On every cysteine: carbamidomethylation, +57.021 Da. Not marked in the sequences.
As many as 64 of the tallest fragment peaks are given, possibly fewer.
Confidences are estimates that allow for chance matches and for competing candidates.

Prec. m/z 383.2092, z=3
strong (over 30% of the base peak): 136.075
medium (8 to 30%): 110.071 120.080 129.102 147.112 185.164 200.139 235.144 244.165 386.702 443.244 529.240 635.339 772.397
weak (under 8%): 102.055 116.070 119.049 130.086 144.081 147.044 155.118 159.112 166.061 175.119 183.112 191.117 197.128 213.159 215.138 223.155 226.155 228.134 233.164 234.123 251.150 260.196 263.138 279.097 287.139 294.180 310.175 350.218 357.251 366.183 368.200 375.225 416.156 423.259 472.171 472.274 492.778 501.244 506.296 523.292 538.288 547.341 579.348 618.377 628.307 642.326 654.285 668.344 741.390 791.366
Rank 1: YVIHYDIPK
Probability: 0.99
PTMs: none | Intensity explained: 69% | Bond coverage: 8 of 8 | Neutral mass: 1146.606 Da | Order taken from the database: none
Marked peaks: [(147.112, "y1+ +K"), (244.165, "y2+ +P"), (357.251, "y3+ +I"), (472.274, "y4+ +D"), (635.339, "y5+ +Y"), (772.397, "y6+ +H"), (386.702, "y6++"), (443.244, "y7++ +I"), (492.778, "y8++ +V"), (263.138, "b2+ +YV"), (791.366, "b6+"), (129.102, "y1-H2O+"), (130.086, "y1-NH3+"), (226.155, "y2-H2O+"), (235.144, "a2+"), (185.164, "int VI-CO"), (213.159, "int VI"), (223.155, "int IH-CO"), (251.150, "int IH"), (279.097, "int YD"), (350.218, "int VIH"), (416.156, "int HYD"), (529.240, "int IHYD"), (110.071, "imm H"), (136.075, "imm Y")]

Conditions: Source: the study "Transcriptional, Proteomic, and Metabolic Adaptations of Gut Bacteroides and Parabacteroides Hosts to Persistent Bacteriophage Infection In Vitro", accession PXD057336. Proteolysis: trypsin. Note that the data were acquired on Orbitrap Exploris 480 with HCD fragmentation.